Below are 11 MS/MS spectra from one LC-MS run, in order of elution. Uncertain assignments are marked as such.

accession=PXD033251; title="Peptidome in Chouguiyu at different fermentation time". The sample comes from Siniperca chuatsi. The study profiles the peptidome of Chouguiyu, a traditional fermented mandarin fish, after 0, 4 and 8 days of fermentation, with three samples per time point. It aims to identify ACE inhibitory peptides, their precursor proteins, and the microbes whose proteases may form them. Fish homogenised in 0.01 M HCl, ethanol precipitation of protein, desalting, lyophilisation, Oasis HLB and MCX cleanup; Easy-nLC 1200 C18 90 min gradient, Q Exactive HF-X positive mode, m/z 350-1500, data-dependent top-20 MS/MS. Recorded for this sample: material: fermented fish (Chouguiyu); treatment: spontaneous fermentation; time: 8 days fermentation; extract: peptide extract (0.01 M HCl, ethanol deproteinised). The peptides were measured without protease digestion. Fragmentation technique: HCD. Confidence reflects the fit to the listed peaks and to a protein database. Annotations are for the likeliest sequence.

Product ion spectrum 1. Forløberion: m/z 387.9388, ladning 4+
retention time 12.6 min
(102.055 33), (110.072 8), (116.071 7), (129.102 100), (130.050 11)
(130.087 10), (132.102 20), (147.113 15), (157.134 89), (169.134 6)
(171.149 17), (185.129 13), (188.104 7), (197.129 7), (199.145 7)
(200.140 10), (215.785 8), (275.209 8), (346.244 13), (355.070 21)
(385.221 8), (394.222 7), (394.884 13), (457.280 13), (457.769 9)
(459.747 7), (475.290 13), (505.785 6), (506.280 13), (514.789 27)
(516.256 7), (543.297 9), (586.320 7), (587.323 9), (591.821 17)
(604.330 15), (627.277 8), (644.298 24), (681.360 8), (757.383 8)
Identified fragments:
102.055 → immonium E
129.102 → y1-H2O
130.087 → y1-NH3
147.113 → y1
200.140 → b2
457.280 → b4
586.320 → b5
644.298 → b11(2+)
Interpretation: KAEKEEKEEGEDK
How sure: 0.80

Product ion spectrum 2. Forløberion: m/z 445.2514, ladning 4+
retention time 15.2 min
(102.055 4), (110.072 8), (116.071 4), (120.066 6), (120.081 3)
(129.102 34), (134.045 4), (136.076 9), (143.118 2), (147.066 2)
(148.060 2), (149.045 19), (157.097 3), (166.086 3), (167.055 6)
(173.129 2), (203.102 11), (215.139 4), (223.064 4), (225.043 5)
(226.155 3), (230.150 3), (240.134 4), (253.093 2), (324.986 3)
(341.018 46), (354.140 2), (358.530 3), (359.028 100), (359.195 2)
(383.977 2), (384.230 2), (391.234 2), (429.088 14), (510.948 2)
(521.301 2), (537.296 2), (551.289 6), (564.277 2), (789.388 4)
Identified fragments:
102.055 → immonium E
136.076 → immonium Y
203.102 → y2
230.150 → b2
359.195 → b3
Interpretation: TKEIYAKLRDKQTPS
How sure: 0.30

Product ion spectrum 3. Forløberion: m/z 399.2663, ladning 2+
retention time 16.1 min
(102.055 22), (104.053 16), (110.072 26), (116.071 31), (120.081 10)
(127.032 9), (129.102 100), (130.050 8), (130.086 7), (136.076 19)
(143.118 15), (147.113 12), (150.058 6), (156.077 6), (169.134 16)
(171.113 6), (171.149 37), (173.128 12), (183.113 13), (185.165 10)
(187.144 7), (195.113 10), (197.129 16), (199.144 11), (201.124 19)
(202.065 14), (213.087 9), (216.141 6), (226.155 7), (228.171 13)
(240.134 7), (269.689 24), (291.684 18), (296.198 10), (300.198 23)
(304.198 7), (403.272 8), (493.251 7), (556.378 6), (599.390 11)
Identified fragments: no assignments
Interpretation: unidentified

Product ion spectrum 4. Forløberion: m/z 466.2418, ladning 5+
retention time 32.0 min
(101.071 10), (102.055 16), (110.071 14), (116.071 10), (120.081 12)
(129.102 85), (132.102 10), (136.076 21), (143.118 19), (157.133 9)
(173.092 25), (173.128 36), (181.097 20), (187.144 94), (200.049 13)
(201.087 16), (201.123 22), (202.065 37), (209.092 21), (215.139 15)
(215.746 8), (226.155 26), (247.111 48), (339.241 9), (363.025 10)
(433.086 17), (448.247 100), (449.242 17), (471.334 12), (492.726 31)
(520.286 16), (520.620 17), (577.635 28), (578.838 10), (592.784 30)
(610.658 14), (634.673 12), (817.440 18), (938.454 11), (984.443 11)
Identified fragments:
102.055 → a1
129.102 → y1-H2O
209.092 → b2-H2O
520.286 → y12(3+)
520.620 → y12(3+)+i
577.635 → y14(3+)
610.658 → y15(3+)
Interpretation: EPAEAVGDWRKNIEDKADRK
How sure: 0.55

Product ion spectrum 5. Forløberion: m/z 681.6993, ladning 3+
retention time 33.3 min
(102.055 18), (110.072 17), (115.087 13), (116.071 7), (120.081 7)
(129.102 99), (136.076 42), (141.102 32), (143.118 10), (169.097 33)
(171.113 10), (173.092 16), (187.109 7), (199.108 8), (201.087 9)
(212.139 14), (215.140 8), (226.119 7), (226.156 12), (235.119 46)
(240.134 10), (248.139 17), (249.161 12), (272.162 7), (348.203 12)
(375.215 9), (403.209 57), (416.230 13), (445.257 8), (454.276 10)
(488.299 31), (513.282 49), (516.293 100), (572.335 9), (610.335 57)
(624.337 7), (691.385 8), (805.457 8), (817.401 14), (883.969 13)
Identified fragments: no assignments
Interpretation: not identified

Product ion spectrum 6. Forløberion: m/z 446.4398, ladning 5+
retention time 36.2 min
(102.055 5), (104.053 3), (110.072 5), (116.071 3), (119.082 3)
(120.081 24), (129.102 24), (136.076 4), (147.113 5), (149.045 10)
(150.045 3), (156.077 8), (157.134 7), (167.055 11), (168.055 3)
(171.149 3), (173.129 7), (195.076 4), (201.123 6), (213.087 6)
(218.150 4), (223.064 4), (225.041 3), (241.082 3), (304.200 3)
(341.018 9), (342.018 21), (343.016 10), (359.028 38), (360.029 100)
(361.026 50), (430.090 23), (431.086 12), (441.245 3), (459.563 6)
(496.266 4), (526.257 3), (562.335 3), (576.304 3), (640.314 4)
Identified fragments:
102.055 → immonium E
110.072 → immonium H
120.081 → immonium F
129.102 → y1-H2O
147.113 → y1
201.123 → y2-NH3
213.087 → b2-NH3
218.150 → y2
Interpretation: TQQIEEFKRHVEEEVKAK
How sure: 0.60

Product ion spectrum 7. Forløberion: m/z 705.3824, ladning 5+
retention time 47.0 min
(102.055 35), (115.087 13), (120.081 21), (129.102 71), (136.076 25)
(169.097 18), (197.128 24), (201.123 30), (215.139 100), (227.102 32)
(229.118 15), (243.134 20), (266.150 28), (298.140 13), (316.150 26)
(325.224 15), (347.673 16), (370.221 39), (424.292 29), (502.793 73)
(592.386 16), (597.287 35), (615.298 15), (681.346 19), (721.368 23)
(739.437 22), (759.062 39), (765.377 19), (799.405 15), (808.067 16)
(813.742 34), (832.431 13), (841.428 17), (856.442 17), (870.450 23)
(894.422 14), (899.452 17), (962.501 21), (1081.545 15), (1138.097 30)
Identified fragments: no assignments
Interpretation: no peptide assigned

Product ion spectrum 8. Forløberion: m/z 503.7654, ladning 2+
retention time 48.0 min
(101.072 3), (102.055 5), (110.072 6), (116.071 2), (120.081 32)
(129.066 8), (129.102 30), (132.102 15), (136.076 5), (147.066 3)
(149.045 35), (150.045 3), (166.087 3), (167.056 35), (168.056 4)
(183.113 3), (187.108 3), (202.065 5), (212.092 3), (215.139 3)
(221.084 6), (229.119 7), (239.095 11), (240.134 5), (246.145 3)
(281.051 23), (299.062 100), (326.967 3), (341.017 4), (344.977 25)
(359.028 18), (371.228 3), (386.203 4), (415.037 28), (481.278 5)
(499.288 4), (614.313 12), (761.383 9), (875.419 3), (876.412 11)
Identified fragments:
101.072 → immonium Q
102.055 → immonium E
120.081 → immonium F
132.102 → y1
229.119 → y2-NH3
246.145 → y2
371.228 → b3
761.383 → b6
875.419 → b7
Interpretation: KLEDFQNL
How sure: 0.50

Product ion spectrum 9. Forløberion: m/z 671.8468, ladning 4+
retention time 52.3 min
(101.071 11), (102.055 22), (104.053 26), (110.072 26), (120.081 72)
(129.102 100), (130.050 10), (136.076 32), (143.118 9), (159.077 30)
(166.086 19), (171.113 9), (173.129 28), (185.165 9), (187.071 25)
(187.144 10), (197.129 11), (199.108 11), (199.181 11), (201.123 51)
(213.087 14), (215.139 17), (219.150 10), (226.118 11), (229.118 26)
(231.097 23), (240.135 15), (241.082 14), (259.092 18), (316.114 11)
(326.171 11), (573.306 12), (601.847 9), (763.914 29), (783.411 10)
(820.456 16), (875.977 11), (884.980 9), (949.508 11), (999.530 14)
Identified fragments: no assignments
Interpretation: no peptide assigned

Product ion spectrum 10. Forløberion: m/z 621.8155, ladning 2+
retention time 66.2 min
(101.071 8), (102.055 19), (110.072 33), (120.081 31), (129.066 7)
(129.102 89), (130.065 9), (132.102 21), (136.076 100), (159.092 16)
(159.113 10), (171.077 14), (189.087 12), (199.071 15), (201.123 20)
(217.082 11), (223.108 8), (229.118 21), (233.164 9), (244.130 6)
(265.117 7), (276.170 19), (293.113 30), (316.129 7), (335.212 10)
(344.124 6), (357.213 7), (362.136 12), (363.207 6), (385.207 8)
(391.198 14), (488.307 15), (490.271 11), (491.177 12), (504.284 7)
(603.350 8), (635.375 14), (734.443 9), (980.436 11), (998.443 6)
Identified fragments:
102.055 → a1
120.081 → immonium F
132.102 → y1
136.076 → immonium Y
189.087 → a2
199.071 → b2-H2O
201.123 → int EV-CO
217.082 → b2
229.118 → int EV
244.130 → int KD
265.117 → int YE-CO
276.170 → int FK
293.113 → int YE
357.213 → int KDL
362.136 → b3-H2O
391.198 → int FKD
488.307 → y4
491.177 → b4-H2O
504.284 → int EVFK
635.375 → y5
734.443 → y6
980.436 → b8-H2O
998.443 → b8
Interpretation: ESYEVFKDLL
How sure: 0.99
Modifications: none | Protein match: creatine kinase (C7ASM1) | Residues: 80-89

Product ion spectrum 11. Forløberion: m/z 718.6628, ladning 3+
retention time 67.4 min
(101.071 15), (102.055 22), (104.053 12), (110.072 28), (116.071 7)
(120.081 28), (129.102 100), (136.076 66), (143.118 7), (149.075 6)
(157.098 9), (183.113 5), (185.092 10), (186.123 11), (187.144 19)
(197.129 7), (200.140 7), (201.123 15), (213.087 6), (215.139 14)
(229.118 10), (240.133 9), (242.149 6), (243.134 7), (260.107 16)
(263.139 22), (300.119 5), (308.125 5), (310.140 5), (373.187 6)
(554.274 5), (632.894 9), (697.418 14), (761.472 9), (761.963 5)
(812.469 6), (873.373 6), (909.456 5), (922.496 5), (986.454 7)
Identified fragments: no assignments
Interpretation: not identified